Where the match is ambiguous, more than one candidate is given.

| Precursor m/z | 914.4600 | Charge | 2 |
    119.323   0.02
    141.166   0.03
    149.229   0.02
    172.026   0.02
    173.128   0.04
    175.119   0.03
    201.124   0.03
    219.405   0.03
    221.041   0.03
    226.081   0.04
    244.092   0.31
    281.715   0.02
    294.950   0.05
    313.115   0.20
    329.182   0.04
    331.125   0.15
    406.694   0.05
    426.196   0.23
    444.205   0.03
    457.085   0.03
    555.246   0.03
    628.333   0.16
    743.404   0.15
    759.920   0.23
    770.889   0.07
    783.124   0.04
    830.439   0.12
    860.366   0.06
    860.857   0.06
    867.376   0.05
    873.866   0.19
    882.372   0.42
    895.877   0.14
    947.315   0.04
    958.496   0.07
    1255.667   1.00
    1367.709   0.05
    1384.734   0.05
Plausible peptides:
* NESLQ[Deamidated]PSLQSPQTELR: good
* NESLQPSLQSPQTELR via the M+1 peak: speculative
Deamidation and a 13C precursor both add about 1 Da.
Mods: deamidation on Q5; Molecular formula: C76H126N22O30; Precursor error: +2.4 ppm; Organism: Homo sapiens; Precursor neutral mass: 1826.905 Da
Labelled peaks (first sequence): 1255.667 -> y11, 244.092 -> b2, 426.196 -> b4-H2O, 313.115 -> b3-H2O, 628.333 -> y11++, 743.404 -> y6, 331.125 -> b3, 830.439 -> y7, 958.496 -> y8, 226.081 -> b2-H2O, 329.182 -> internal-SLQ, 173.128 -> internal-SL-CO, 444.205 -> b4, 175.119 -> y1, 555.246 -> b5-H2O, 201.124 -> internal-SL

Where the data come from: The sample analysed here came from Homo sapiens. The digesting enzyme was trypsin. Tandem mass spectra were obtained by HCD.